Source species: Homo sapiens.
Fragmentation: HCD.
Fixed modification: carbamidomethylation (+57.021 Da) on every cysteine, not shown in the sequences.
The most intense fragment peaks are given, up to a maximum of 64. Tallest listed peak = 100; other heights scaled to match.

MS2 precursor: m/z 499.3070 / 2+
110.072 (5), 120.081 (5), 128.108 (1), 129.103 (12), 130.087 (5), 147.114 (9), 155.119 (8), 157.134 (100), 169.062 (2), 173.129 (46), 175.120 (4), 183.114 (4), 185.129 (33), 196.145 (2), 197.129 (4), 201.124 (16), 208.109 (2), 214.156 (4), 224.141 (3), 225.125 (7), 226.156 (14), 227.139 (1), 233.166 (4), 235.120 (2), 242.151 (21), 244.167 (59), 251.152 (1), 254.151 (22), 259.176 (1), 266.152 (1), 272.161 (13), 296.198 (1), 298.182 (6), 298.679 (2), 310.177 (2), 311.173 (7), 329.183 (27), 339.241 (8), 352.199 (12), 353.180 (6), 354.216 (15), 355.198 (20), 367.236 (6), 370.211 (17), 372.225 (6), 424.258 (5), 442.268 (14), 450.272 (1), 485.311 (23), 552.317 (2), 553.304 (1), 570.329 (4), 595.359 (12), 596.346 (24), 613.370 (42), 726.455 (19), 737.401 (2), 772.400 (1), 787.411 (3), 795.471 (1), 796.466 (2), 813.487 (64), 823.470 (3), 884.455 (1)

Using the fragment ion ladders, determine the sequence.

In neutral form, the 2+ precursor at m/z 499.3070 has a mass of 996.599 Da.

y series, reading in from the C-terminus, initial value water plus a proton (19.018):
y1 147.114: +128.096 = K
y2 244.167: +97.053 = P
y3 372.225: +128.058 = Q
y4 485.311: +113.086 = L/I
y5 613.370: +128.059 = Q
y6 726.455: +113.085 = L/I
y7 813.487: +87.032 = S
Step from the last y ion to MH+: 184.12 = a mass that would fit A + L/I

The b ions, taken from the N-terminus, build up from a proton (1.007):
b2 185.129: +184.122 = a mass that would fit A + L/I
b3 272.161: +87.032 = S

That gives <184.122>SLQLQPK; these steps do not settle the rest. Leu and Ile weigh the same, so both are written L.

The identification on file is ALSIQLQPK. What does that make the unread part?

- AL: calculated 184.121, observed 184.122
The whole peptide comes to 996.597 Da, against 996.599 measured.

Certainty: 0.99
Annotation:
ion	m/z
a2	157.134
y7	813.487
y2	244.167
int. LS-CO	173.129
y5	613.370
b2	185.129
int. SIQ	329.183
y5-NH3	596.346
y4	485.311
b3-H2O	254.151
int. IQ	242.151
y3-NH3	355.198
y6	726.455
int. QLQ	370.211
int. LS	201.124
y3-H2O	354.216
int. LSIQ	442.268
y2-H2O	226.156
b3	272.161
y1-H2O	129.103
y1	147.114
int. SIQ-H2O	311.173
b4-H2O	367.236
y3	372.225
y1-NH3	130.087
int. IQ-CO	214.156
int. LS-H2O	183.114
y7-NH3	796.466
y7-H2O	795.471
y2-NH3	227.139